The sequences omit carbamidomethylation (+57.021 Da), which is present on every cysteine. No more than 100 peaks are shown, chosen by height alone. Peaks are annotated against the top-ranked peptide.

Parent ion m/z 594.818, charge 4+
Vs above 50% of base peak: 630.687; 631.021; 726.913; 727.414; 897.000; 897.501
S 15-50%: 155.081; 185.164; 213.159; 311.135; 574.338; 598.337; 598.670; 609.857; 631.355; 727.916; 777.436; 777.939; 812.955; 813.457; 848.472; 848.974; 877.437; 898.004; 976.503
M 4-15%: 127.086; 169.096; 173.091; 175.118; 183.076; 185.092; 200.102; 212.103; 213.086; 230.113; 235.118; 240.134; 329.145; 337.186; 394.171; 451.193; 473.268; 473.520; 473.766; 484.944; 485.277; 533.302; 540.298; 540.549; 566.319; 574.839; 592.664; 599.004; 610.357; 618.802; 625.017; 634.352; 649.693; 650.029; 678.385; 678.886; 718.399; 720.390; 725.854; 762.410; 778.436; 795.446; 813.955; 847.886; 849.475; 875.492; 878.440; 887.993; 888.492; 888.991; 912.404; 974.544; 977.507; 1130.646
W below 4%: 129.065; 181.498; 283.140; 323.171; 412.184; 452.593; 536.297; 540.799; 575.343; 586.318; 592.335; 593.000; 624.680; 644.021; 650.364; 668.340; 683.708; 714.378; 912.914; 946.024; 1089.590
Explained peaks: [(127.086, "internal GP-CO"), (129.065, "internal AG"), (155.081, "internal GP"), (169.096, "internal PA"), (173.091, "a2"), (175.118, "y1"), (183.076, "b2-H2O"), (200.102, "internal AQ"), (212.103, "internal QT-H2O"), (230.113, "internal QT"), (235.118, "internal PH"), (240.134, "internal PAA"), (311.135, "b3-H2O"), (323.171, "internal GPPA"), (329.145, "b3"), (337.186, "internal PPAA"), (412.184, "b4-H2O"), (452.593, "y14+++"), (484.944, "y15+++"), (485.277, "y15+++ M+1"), (574.338, "y12++"), (574.839, "y12++ M+1"), (575.343, "y12++ M+2"), (598.337, "y19+++"), (598.670, "y19+++ M+1"), (599.004, "y19+++ M+2"), (609.857, "y13++"), (610.357, "y13++ M+1"), (630.687, "y20+++"), (631.021, "y20+++ M+1"), (631.355, "y20+++ M+2"), (649.693, "y21+++"), (650.029, "y21+++ M+1"), (650.364, "y21+++ M+2"), (678.385, "y14++"), (678.886, "y14++ M+1"), (718.399, "y15-NH3++"), (726.913, "y15++"), (727.414, "y15++ M+1"), (727.916, "y15++ M+2"), (777.436, "y16++"), (777.939, "y16++ M+1"), (778.436, "y16++ M+2"), (795.446, "y9"), (812.955, "y17++"), (813.457, "y17++ M+1"), (813.955, "y17++ M+2"), (848.472, "y18++"), (848.974, "y18++ M+1"), (849.475, "y18++ M+2"), (887.993, "y19-H2O++"), (888.492, "y19-NH3++"), (888.991, "y19-NH3++ M+1"), (897.000, "y19++"), (897.501, "y19++ M+1"), (898.004, "y19++ M+2"), (1130.646, "y12-NH3")]
Plausible peptides: {"EAQTGPPAATPHAPVRPAGPLGAGR": 0.99}
PTMs: none; Monoisotopic mass: 2375.2458 Da; Share of listed intensity explained: 78%; Backbone bonds with an ion: 13 of 24; Protein: Helicase associated domain (Ha2) protein (TGME49_318440, A0A125YMN8); Residues: 214-238; Taxon: Toxoplasma gondii; Order not fixed by the main ion series: E1-Q3, P14-R16, P17-G24

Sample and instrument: The sample was sourced from Toxoplasma gondii ME49. Experimental condition: strain: ME49; extract: in-gel tryptic digest. The digestion used trypsin. Analysis was carried out on Orbitrap Eclipse.